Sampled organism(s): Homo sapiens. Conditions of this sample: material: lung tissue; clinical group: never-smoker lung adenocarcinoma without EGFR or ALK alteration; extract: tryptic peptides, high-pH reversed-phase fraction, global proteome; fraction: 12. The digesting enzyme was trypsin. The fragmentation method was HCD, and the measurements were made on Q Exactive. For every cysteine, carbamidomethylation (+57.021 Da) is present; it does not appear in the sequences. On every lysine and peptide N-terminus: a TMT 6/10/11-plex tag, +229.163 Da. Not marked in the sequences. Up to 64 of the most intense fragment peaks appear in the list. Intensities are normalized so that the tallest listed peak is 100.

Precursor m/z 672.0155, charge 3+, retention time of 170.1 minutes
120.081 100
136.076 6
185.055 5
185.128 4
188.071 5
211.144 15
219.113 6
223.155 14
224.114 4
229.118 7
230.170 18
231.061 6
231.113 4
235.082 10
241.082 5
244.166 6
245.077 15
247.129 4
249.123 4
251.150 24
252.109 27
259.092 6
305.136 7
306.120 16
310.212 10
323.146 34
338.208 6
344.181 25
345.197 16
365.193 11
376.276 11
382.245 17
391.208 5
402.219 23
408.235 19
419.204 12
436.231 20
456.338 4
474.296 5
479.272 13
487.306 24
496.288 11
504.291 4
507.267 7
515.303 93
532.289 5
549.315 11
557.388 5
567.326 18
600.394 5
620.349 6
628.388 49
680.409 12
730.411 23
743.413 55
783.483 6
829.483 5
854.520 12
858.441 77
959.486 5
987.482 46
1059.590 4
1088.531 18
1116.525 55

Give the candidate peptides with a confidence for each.
DGLLDDEEFALANHLI (prob. 99%)

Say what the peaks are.
120.081  imm. F
185.128  int. AL
219.113  int. FA
223.155  int. HL-28
224.114  int. NH-28
229.118  int. LD
230.170  intact tag
231.061  int. DD
241.082  int. EE-18
245.077  int. DE
251.150  int. HL
252.109  int. NH
259.092  int. EE
323.146  int. ANH
345.197  b1
365.193  int. NHL
382.245  y3
402.219  b2
436.231  int. LANH
487.306  a3
496.288  y4
515.303  b3
567.326  y5
600.394  a4
628.388  b4
680.409  y6
743.413  b5
858.441  b6
959.486  a7
987.482  b7
1088.531  a8
1116.525  b8